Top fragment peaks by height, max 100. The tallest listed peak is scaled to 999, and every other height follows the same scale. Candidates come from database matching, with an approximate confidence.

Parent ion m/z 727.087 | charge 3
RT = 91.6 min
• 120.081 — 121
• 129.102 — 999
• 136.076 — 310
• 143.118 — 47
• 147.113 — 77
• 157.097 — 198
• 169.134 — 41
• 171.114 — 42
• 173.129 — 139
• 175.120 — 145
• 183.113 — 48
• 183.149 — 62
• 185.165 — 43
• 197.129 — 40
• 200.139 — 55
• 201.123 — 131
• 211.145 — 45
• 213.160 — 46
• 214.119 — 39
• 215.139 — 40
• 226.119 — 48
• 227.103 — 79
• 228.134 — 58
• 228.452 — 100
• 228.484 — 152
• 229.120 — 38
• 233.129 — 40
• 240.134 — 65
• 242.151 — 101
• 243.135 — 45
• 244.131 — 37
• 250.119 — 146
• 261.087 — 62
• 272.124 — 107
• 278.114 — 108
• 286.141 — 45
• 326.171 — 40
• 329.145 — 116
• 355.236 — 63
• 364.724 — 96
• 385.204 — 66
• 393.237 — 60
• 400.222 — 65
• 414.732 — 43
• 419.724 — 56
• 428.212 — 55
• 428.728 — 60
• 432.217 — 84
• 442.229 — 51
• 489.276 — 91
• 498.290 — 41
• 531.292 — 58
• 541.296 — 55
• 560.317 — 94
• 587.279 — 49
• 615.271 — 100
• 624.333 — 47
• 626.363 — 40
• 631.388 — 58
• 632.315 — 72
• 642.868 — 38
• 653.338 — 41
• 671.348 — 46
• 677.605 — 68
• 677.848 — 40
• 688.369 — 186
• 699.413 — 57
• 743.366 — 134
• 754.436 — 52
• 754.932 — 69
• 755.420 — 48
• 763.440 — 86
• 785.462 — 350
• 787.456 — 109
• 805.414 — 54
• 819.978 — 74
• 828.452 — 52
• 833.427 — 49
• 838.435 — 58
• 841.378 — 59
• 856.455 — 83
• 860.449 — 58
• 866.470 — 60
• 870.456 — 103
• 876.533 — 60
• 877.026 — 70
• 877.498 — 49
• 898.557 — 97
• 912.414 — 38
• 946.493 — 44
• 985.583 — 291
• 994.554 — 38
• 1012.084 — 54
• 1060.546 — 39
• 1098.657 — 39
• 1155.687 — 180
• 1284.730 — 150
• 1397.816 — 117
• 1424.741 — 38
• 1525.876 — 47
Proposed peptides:
* GVGDVLLQLEGISLGPGASLKR, high
Modified residues: none | Formula: C96H167N27O30 | Theoretical neutral mass: 2178.2372 Da | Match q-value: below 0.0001 | Species: Homo sapiens | Measured neutral mass: 2178.239 Da | Order not shown by the fragments: G1-V2, G17-K21
Peak assignments:
- 129.10: a_2
- 143.12: int. GI-CO
- 157.10: b_2
- 171.11: int. GI
- 173.13: int. IS-CO
- 175.12: y_1
- 183.11: int. IS-H2O
- 185.17: int. VL-CO
- 200.14: y_3-NH3^2
- 201.12: int. IS
- 213.16: int. VL
- 214.12: b_3
- 215.14: int. LE-CO
- 226.12: int. PGA
- 242.15: int. LQ
- 243.14: int. LE
- 272.12: int. VGD
- 329.15: b_4
- 355.24: int. LLQ
- 364.72: y_7^2
- 393.24: y_8^2
- 400.22: a_5
- 428.21: b_5
- 541.30: b_6
- 631.39: y_6
- 642.87: y_13^2
- 699.41: y_14^2
- 754.44: y_15-H2O^2
- 754.93: y_15-NH3^2
- 763.44: y_15^2
- 785.46: y_8
- 819.98: y_16^2
- 876.53: y_17^2
- 898.56: y_9
- 985.58: y_10
- 994.55: b_21-NH3^2
- 1012.08: y_20^2
- 1098.66: y_11
- 1155.69: y_12
- 1284.73: y_13
- 1397.82: y_14
- 1525.88: y_15

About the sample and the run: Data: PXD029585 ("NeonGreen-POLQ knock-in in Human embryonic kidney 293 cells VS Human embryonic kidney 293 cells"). In terms of species, the sample is from Homo sapiens. The sample: strain: HEK-293T; material: nuclear extract; extract: mNeonGreen-Trap immunoprecipitation. Peptides were generated by digestion with trypsin. Precursors were fragmented using HCD; instrument: Orbitrap Exploris 480.